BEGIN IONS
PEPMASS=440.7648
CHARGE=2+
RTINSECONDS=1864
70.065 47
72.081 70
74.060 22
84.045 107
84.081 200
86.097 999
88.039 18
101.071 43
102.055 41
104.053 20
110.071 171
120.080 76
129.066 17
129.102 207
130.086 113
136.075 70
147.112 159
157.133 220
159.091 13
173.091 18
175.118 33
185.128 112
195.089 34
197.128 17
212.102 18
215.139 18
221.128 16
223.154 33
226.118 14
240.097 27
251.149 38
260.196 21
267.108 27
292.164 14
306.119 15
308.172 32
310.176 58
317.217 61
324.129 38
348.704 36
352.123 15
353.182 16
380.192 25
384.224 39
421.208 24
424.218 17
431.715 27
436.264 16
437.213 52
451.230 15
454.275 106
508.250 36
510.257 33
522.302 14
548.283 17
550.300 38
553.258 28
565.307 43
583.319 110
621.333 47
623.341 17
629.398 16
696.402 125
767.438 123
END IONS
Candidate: LAIEHGIK
Match probability: 99%
Formula: C40H69N11O11; Monoisotopic mass: 879.5178 Da; Precursor error: -3.1 ppm; Bonds covered: 7 of 7; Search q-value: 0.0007; Protein match: RAB8A (MEDL_5501, A0A8S3Q4M6); Residues: 139-146; Species: Mytilus edulis; Observed mass: 879.515 Da; Residues the ladder does not order: none
Peak annotations:
y(1) 147.112
y(2) 260.196
y(3) 317.217
y(4) 454.275
y(5) 583.319
y(5)++ 292.164
y(6) 696.402
y(6)++ 348.704
y(7) 767.438
y(7)++ 384.224
b(2) 185.128
b(6) 621.333
y(1)-H2O 129.102
y(1)-NH3 130.086
y(4)-H2O 436.264
y(5)-H2O 565.307
a(2) 157.133
int(HG) 195.089
int(EH) 267.108
int(EHG-H2O) 306.119
int(HGI) 308.172
int(EHG) 324.129
int(IEH) 380.192
int(IEHG) 437.213
int(AIEH) 451.230
immonium E-H2O 84.045
immonium K-NH3 84.081
immonium L/I 86.097
immonium E 102.055
immonium H 110.071

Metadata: Sample source (organism): Mytilus edulis. Conditions of this sample: material: digestive gland mitochondria; extract: phosphoprotein enrichment; treatment: normoxic control. The digesting enzyme was trypsin. Acquisition was done on Q Exactive.